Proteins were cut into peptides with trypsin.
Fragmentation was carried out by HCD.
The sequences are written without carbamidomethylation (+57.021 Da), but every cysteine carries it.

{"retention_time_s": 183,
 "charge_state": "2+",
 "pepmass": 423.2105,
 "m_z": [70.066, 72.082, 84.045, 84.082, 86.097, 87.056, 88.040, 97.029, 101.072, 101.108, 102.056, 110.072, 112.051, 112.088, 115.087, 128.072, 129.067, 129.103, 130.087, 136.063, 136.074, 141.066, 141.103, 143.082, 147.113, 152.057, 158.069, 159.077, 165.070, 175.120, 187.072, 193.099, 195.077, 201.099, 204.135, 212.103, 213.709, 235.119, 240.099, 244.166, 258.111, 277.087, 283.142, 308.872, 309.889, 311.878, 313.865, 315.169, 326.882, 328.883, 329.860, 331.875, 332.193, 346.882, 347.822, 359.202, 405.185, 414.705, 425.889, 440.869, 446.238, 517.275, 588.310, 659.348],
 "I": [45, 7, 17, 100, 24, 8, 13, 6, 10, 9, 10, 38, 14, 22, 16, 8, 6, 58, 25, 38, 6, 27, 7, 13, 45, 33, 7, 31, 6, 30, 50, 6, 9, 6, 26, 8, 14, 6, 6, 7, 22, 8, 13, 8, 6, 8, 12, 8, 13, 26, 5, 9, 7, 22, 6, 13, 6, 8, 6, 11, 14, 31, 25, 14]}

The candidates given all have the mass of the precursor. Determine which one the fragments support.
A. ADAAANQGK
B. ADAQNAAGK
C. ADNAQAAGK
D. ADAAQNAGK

ADAAANQGK, candidate A.

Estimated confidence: firm
Peak annotations: imm Q-NH3 (84.045), imm K-NH3 (84.082), imm N (87.056), imm D (88.040), imm Q (101.072), imm K (101.108), y1-H2O (129.103), y1-NH3 (130.087), y1 (147.113), a2 (159.077), b2 (187.072), y2 (204.135), b3-H2O (240.099), b3 (258.111), y3-NH3 (315.169), y3 (332.193), y4 (446.238), y5 (517.275), y6 (588.310), y7 (659.348)